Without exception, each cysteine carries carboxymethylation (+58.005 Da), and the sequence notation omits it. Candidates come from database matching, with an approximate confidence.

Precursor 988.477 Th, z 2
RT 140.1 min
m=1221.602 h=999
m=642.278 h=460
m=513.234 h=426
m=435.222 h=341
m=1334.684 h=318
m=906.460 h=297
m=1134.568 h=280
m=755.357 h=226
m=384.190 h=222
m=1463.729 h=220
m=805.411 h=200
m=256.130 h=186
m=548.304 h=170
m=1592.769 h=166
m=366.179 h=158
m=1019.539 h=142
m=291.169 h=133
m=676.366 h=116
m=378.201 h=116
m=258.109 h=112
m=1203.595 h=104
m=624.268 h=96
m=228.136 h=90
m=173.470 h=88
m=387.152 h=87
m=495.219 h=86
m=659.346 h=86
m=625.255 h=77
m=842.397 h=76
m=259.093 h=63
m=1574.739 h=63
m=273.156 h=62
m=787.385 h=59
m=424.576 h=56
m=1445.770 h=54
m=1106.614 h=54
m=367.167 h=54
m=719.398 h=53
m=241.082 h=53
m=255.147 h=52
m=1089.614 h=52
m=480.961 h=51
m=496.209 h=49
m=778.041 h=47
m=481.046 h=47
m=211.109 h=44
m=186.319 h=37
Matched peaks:
m/z 291.169: y3
m/z 378.201: y4
m/z 435.222: y5
m/z 548.304: y6
m/z 676.366: y7
m/z 805.411: y8
m/z 906.460: y9
m/z 1019.539: y10
m/z 1134.568: y11
m/z 1221.602: y12
m/z 1334.684: y13
m/z 1463.729: y14
m/z 1592.769: y15
m/z 256.130: b2
m/z 384.190: b3
m/z 513.234: b4
m/z 642.278: b5
m/z 755.357: b6
m/z 842.397: b7
m/z 273.156: y3-H2O
m/z 659.346: y7-NH3
m/z 1203.595: y12-H2O
m/z 366.179: b3-H2O
m/z 367.167: b3-NH3
m/z 495.219: b4-H2O
m/z 496.209: b4-NH3
m/z 624.268: b5-H2O
m/z 625.255: b5-NH3
m/z 228.136: a2
m/z 241.082: int(EE-H2O)
m/z 258.109: int(QE)
m/z 259.093: int(EE)
m/z 387.152: int(QEE)
Candidate: (fo)-NLQEEISDLTEQLGSSGK - 0.65

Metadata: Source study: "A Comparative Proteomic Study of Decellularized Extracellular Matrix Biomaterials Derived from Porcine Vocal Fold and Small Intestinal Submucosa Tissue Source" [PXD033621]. Sample source (organism): Sus scrofa. Enzyme: trypsin. Instrument | Orbitrap Fusion.